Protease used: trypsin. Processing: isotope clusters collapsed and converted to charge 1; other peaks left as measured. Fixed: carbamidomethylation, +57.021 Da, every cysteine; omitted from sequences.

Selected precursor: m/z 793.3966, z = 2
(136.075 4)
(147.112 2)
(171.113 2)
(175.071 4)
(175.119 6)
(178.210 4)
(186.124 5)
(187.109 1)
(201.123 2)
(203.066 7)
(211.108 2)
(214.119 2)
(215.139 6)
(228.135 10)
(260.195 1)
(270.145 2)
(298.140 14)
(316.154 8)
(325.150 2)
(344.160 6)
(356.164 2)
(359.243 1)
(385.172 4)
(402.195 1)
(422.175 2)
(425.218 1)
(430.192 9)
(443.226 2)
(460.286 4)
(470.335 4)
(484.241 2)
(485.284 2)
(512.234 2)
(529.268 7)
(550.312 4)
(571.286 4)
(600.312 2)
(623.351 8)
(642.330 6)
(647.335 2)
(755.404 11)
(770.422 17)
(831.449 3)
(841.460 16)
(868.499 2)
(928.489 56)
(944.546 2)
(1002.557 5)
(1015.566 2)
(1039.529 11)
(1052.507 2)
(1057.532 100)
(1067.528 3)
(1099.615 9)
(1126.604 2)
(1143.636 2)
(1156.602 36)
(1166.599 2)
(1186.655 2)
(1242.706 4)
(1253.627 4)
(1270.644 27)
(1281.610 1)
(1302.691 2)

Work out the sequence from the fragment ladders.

A precursor at m/z 793.3966 with charge 2+ means a neutral mass of 1584.779 Da.

In the y series, reading runs from the C-terminus and begins at water plus a proton (19.018):
y1 175.119: +156.101 = R
y3 359.243: +184.124 = a gap that fits A + L/I (order open)
y4 460.286: +101.043 = T
y5 623.351: +163.065 = Y
y6 770.422: +147.071 = F
y7 841.460: +71.038 = A
y8 928.489: +87.029 = S
y9 1057.532: +129.043 = E
y10 1156.602: +99.070 = V
y11 1270.644: +114.042 = N
Step from the last y ion to MH+: 315.14 = an unassigned stretch

b series, read from the N-terminus, starting from a proton (1.007):
b2 203.066: +202.059 = a gap that fits A + M, or D + S (order open)
b3 316.154: +113.088 = L/I
b4 430.192: +114.038 = N
b5 529.268: +99.076 = V

What the steps support is [202.059]LNVESAFYT[184.124]R; they leave the rest open. L is written for L/I.

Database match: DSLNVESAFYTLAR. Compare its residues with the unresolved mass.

202.059 Da is DS, whose residues add up to 202.059.
184.124 Da is LA, whose residues add up to 184.121.
Peptide mass: 1584.778 Da (calculated).

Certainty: 99%
Annotated peaks:
ion	m/z
immonium Y	136.075
a2	175.071
y1	175.119
int NV-CO	186.124
int SL	201.123
b2	203.066
int NV	214.119
int TL	215.139
int LN	228.135
b3-H2O	298.140
b3	316.154
y3	359.243
b4	430.192
y4	460.286
b5-NH3	512.234
b5	529.268
y5	623.351
y6	770.422
y7	841.460
y8	928.489
y9-H2O	1039.529
y9	1057.532
y10	1156.602
y11-NH3	1253.627
y11	1270.644